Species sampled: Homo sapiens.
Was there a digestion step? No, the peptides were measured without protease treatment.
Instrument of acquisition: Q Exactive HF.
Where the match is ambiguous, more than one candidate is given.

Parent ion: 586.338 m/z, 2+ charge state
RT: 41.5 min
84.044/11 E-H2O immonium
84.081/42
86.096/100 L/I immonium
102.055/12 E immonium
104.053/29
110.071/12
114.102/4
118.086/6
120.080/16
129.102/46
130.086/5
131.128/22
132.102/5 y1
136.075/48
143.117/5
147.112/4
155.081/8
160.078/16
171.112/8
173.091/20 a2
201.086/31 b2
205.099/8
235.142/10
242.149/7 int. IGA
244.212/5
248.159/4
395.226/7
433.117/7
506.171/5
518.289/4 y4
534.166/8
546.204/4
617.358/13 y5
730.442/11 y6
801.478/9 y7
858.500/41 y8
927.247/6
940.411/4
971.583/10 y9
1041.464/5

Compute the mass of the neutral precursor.
1170.661 Da. Working: subtract the proton mass 1.00728 from the m/z, then multiply by 2.

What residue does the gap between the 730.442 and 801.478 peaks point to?
The distance between the peaks is 71.036, which fits the residue mass of alanine (A), 71.037.

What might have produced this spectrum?
AEIGAIVRETL
Conf.: high